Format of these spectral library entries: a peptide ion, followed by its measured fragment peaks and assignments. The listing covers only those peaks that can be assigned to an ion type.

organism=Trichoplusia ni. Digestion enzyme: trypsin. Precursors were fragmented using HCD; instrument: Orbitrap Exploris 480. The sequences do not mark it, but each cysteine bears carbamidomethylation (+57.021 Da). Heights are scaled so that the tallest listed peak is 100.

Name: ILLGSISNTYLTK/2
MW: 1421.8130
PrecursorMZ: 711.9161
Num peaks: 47
129.102 9 y1-H2O
130.086 3 y1-NH3
136.076 7 immonium Y
143.118 2 int(LG-CO)
145.061 2 int(GS)
147.113 7 y1
171.113 6 int(LG)
173.128 6 int(SI-CO)
199.180 100 a2
201.124 4 int(SI)
227.175 87 b2
230.150 2 y2-H2O
240.134 6 int(LGS-H2O)
248.160 13 y2
258.145 8 int(LGS)
284.197 5 int(LLG)
285.119 2 int(SNT-H2O)
303.131 2 int(SNT)
340.260 3 b3
343.233 5 y3-H2O
345.178 2 int(GSIS)
361.245 9 y3
371.228 6 int(LLGS)
379.163 2 int(NTY)
397.282 2 b4
456.317 2 a5
466.192 3 int(SNTY)
466.303 5 b5-H2O
484.314 3 b5
504.773 4 y9-H2O²⁺
524.307 11 y4
625.356 7 y5
722.375 2 y6-NH3
739.398 10 y6
808.419 4 y7-H2O
809.409 3 y7-NH3
826.430 46 y7
921.497 2 y8-H2O
939.515 17 y8
1008.541 2 y9-H2O
1009.518 2 y9-NH3
1026.546 18 y9
1065.553 6 y10-H2O
1083.568 77 y10
1178.638 7 y11-H2O
1196.650 65 y11
1309.739 4 y12
ID confidence: 0.99

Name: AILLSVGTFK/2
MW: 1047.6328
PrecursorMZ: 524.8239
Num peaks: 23
120.081 13 immonium F
129.102 77 y1-H2O
130.086 5 y1-NH3
147.113 8 y1
157.097 6 int(VG)
157.133 100 a2
185.128 55 b2
199.180 19 int(IL-CO)
201.123 3 int(LS)
227.176 8 int(IL)
294.181 12 y2
298.212 18 b3
377.217 4 y3-H2O
395.228 7 y3
434.239 4 y4-H2O
452.249 21 y4
551.319 12 y5
620.341 7 y6-H2O
638.351 59 y6
733.423 4 y7-H2O
751.434 50 y7
846.504 8 y8-H2O
864.517 55 y8
ID confidence: 0.99

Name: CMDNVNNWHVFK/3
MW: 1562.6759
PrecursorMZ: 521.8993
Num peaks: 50
120.081 30 immonium F
129.102 75 y1-H2O
130.086 54 y1-NH3
133.043 100 a1
147.113 75 y1
159.092 59 immonium W
186.124 25 int(NV-CO)
202.083 10 int(DN-CO)
209.139 23 int(HV-CO)
214.119 7 int(NV)
219.079 6 int(MD-CO)
229.093 8 int(NN)
230.077 84 int(DN)
237.134 39 int(HV)
247.075 9 int(MD)
264.083 74 a2
265.657 5 y4²⁺
276.171 9 y2-H2O
292.078 22 b2
294.181 78 y2
324.146 13 int(WH)
329.146 9 int(DNV)
361.119 14 int(MDN)
384.203 5 int(HVF)
389.096 7 b3-H2O
393.249 32 y3
407.105 25 b3
415.172 7 int(NNW)
415.720 6 y6²⁺
423.213 20 int(WHV)
438.188 15 int(NWH)
464.228 11 y7-NH3²⁺
472.740 6 y7²⁺
503.139 8 b4-H2O
504.124 10 b4-NH3
530.308 54 y4
537.257 10 int(NWHV)
552.232 14 int(NNWH)
570.783 6 y9-NH3²⁺
592.225 6 a5
603.191 11 b5-NH3
620.218 21 b5
628.299 10 y10-NH3²⁺
636.813 5 y10²⁺
716.388 31 y5
830.430 32 y6
927.448 20 y7-NH3
944.474 59 y7
1026.511 5 y8-NH3
1043.540 10 y8
ID confidence: 0.99

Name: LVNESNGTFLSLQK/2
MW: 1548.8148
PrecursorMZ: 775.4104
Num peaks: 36
120.081 10 immonium F
129.102 14 y1-H2O
130.086 8 y1-NH3
147.113 16 y1
185.165 100 a2
201.123 4 int(LS)
213.160 42 b2
214.119 10 int(VN)
216.098 23 int(NE-CO)
226.082 14 int(NE-H2O)
244.093 43 int(NE)
257.161 9 y2-H2O
258.144 16 y2-NH3
273.120 3 int(NGT)
275.171 17 y2
313.115 9 int(NES-H2O)
327.203 27 b3
329.184 6 int(SLQ)
331.125 8 int(NES)
343.161 4 int(VNE)
348.193 3 int(FLS)
388.255 14 y3
456.246 7 b4
475.287 44 y4
588.371 25 y5
735.440 17 y6
836.489 10 y7
875.502 4 y8-H2O
893.511 29 y8
990.528 7 y9-NH3
1007.551 26 y9
1094.582 48 y10
1205.618 4 y11-H2O
1206.612 4 y11-H2O+i
1223.621 20 y11
1337.674 33 y12
ID confidence: 0.90